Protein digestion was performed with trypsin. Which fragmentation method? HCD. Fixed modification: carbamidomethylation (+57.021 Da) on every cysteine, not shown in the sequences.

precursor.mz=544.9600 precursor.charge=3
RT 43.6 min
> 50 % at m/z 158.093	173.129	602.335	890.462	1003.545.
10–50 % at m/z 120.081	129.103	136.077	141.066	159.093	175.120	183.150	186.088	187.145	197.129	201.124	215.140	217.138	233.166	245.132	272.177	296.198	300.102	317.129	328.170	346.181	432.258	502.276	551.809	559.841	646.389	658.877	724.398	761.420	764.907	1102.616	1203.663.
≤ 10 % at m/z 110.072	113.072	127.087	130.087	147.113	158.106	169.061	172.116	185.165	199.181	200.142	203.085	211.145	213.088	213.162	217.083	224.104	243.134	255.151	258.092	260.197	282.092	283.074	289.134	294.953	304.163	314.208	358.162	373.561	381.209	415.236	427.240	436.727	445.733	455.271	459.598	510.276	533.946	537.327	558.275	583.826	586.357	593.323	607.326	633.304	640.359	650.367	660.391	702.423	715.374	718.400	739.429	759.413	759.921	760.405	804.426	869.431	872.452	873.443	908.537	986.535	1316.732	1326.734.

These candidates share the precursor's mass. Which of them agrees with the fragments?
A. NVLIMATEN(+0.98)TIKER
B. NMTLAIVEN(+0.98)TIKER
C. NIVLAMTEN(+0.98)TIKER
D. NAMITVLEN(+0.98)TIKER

Candidate D, NAMITVLEN(+0.98)TIKER.

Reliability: 0.99
Peaks accounted for: 158.09 is a2, 169.06 is b2-NH3, 173.13 is int TV-CO, 175.12 is y1, 185.17 is int VL-CO, 186.09 is b2, 187.15 is int IT-CO, 197.13 is int IT-H2O, 201.12 is int TV, 203.09 is int AM, 213.16 is int VL, 215.14 is int IT, 217.08 is int N(+0.98)T, 217.14 is int MI-CO, 243.13 is int LE, 245.13 is int MI, 289.13 is a3, 296.20 is int ITV-H2O, 300.10 is b3-NH3, 304.16 is y2, 314.21 is int ITV, 317.13 is b3, 328.17 is int MIT-H2O, 346.18 is int MIT, 358.16 is int LEN(+0.98), 381.21 is y6^2, 415.24 is y3-NH3, 432.26 is y3, 436.73 is y7-H2O^2, 445.73 is y7^2, 502.28 is y8^2, 551.81 is y9^2, 593.32 is y10-H2O^2, 602.34 is y10^2, 646.39 is y5, 650.37 is y11-NH3^2, 658.88 is y11^2, 724.40 is y12^2, 759.92 is y13^2, 761.42 is y6, 872.45 is b8, 873.44 is y7-NH3, 890.46 is y7, 1003.55 is y8, 1102.62 is y9, 1203.66 is y10